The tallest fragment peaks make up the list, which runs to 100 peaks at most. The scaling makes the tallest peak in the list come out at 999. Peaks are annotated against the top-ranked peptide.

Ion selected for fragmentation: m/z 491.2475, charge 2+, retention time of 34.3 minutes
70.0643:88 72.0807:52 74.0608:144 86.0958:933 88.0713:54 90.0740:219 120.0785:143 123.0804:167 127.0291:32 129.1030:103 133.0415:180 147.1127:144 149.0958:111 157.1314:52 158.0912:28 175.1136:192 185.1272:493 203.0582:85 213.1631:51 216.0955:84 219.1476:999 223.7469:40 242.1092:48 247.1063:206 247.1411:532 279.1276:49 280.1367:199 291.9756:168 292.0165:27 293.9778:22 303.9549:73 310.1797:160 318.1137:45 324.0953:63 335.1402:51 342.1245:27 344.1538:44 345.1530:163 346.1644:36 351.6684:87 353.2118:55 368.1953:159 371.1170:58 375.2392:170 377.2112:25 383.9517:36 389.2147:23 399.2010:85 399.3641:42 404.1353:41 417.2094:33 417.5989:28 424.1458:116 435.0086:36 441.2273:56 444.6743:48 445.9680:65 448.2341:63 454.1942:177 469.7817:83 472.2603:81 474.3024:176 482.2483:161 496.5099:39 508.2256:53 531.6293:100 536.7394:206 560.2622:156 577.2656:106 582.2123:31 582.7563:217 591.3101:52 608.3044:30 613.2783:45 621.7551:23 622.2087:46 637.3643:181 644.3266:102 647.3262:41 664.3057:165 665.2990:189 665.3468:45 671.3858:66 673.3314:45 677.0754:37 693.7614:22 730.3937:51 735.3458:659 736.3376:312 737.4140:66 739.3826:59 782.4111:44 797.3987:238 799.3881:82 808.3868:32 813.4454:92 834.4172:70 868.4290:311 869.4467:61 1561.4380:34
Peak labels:
mz,ion
448.2341,y3+ +LC[+57.0215]R
577.2656,y4+ +E
664.3057,y5+ +S
735.3458,y6+ +A
834.4172,y7+ +V
247.1411,b2+ +FV
158.0912,y1-NH3+
280.1367,y4-H2O++
219.1476,a2+
482.2483,prec-H2O++
72.0807,V immonium
86.0958,L/I immonium
120.0785,F immonium
133.0415,C(cam) immonium
Best match: FVASELC[+57.0215]R (secure, 99%)
Chemical formula: C42H68N12O13S; Monoisotopic mass: 980.4750 Da; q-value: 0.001; Residues whose order the peaks leave open: L6-R8

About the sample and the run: The sample material stems from Morus alba. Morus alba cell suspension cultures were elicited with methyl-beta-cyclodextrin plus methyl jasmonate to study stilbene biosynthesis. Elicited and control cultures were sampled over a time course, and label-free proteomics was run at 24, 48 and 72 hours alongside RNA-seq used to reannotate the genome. Experimental condition: material: suspension culture cells; extract: total protein, phenol extraction, tryptic digest; time: 72 h. Proteolysis: trypsin. The spectra come from 6550 iFunnel Q-TOF LC/MS, and fragmentation was by CID.